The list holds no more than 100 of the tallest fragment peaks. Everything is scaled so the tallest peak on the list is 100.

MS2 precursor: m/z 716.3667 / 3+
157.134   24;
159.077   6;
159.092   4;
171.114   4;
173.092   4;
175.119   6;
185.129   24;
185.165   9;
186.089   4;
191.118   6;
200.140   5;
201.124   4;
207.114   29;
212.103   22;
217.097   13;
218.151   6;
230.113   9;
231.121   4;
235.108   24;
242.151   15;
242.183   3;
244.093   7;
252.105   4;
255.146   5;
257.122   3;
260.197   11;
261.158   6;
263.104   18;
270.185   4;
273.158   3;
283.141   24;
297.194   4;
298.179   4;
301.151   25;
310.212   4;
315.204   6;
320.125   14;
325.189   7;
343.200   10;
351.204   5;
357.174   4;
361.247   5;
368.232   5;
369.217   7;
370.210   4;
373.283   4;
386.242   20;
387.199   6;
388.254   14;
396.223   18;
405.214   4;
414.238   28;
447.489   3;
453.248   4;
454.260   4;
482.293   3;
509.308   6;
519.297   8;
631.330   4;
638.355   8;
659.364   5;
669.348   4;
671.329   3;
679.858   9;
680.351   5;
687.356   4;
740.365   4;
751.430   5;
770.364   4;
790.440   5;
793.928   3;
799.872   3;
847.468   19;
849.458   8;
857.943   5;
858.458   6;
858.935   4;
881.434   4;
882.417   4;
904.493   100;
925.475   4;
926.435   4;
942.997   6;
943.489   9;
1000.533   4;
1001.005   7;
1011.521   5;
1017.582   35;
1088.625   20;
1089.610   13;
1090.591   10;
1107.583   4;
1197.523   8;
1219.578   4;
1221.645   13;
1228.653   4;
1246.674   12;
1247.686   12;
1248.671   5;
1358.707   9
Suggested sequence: FDGIENIHNENLINYTLK
Confidence in the match: near certain
Monoisotopic mass: 2146.0695 Da
Error: +4.1 ppm
Bonds covered: 11 of 17
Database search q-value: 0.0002
Precursor neutral mass: 2146.078 Da
Fragment assignments:
m/z 235.108: a2
m/z 260.197: y2
m/z 263.104: b2
m/z 320.125: b3
m/z 361.247: y3
m/z 638.355: y5
m/z 679.858: y11++
m/z 751.430: y6
m/z 857.943: y14++
m/z 926.435: b8
m/z 942.997: y16++
m/z 1001.005: b17++
m/z 1089.610: y9-H2O
m/z 1090.591: y9-NH3
m/z 1107.583: y9
m/z 1221.645: y10
m/z 1358.707: y11
Probable co-eluting peptide: IAGTAIGGGTLMGLAK [z=2] - b2 185.129, y2 218.151, b3 242.151, b4 343.200, y4 388.254, b5 414.238, y5 519.297, y9 847.468, y10 904.493, y11 1017.582

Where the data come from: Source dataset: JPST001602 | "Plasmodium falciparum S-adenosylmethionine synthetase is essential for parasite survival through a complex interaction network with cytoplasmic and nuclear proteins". The sample: organism: Plasmodium falciparum; strain: NF54; extract: streptavidin pull-down of biotinylated proteins; method: nanoLC-MS/MS Orbitrap Exploris 480 DDA positive mode. The digesting enzyme was trypsin. Fragmentation mode: HCD.